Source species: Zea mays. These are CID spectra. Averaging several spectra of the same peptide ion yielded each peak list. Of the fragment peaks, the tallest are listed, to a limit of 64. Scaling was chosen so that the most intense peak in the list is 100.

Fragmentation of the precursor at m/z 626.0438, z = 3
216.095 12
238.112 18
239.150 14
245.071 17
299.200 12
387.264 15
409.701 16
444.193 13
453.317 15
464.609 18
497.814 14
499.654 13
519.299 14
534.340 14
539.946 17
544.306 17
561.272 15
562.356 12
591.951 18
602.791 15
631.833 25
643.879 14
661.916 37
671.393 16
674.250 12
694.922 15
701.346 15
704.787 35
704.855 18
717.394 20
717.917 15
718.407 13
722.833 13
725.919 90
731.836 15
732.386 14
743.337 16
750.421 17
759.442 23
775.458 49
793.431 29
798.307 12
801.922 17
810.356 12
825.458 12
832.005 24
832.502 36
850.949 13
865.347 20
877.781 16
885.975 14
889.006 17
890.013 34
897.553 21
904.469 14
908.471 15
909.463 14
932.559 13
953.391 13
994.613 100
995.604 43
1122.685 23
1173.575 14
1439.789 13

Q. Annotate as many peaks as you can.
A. 387.264 -> y(3) +LVR; 534.340 -> y(4) +F; 671.393 -> y(5) +H; 897.553 -> y(7) +LL; 994.613 -> y(8) +P; 497.814 -> y(8)++; 1122.685 -> y(9) +K; 725.919 -> y(12)++ +EAQ; 775.458 -> y(13)++ +V; 832.005 -> y(14)++ +L; 889.006 -> y(15)++ +N; 717.394 -> y(12)-NH3++; 793.431 -> b(14)-NH3++; 299.200 -> a(3); 832.502 -> y(14)++ isotope; 995.604 -> y(8) isotope

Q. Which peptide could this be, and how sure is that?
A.
1) VNLVEAQKPLLHFLVR	0.99